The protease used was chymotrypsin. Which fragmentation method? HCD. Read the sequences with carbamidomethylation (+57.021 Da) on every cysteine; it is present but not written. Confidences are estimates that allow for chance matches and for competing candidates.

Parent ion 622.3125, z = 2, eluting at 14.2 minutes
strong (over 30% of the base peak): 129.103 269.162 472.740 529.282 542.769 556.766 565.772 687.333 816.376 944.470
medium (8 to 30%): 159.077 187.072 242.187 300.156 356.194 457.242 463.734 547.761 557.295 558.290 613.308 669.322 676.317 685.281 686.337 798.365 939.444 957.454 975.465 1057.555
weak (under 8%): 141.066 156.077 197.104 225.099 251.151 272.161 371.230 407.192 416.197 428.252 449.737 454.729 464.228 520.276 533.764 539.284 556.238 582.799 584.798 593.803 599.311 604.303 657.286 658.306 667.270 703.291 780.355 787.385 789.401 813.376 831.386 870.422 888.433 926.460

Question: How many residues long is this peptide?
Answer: Number of residues: 11.

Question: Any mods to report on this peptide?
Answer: Nope.

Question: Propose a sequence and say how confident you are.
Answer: GEIKEETTSHL
Posterior probability: 99%
Other candidates: none

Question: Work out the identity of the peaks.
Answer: 159.077 -> a2, 187.072 -> b2, 197.104 -> SH-CO internal, 225.099 -> SH internal, 242.187 -> IK internal, 251.151 -> y2-H2O, 269.162 -> y2, 272.161 -> a3, 300.156 -> b3, 356.194 -> y3, 371.230 -> EIK internal, 428.252 -> b4, 457.242 -> y4, 463.734 -> y8-H2O²⁺, 464.228 -> y8-NH3²⁺, 472.740 -> y8²⁺, 520.276 -> y9-H2O²⁺, 529.282 -> y9²⁺, 539.284 -> b5-H2O, 547.761 -> b10-H2O²⁺, 556.766 -> b10²⁺, 557.295 -> b5, 558.290 -> y5, 584.798 -> y10-H2O²⁺, 593.803 -> y10²⁺, 613.308 -> parent-H2O²⁺, 669.322 -> y6-H2O, 686.337 -> b6, 687.333 -> y6, 787.385 -> b7, 798.365 -> y7-H2O, 816.376 -> y7, 870.422 -> b8-H2O, 888.433 -> b8, 926.460 -> y8-H2O, 944.470 -> y8, 957.454 -> b9-H2O, 975.465 -> b9, 1057.555 -> y9

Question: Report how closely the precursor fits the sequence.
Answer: +1.0 ppm, based on a calculated m/z of 622.3119.

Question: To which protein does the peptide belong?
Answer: Isoform LMW of Kininogen-1 (KNG1, P01042-2), residues 394 to 404; number of other genes with the same peptide: 1.

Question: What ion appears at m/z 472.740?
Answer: The signal at m/z 472.740 corresponds to y8²⁺, namely the last 8 residues (KEETTSHL), charge 2+.

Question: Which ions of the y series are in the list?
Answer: y2, y3, y4, y5, y6, y7, y8, y9 and y10.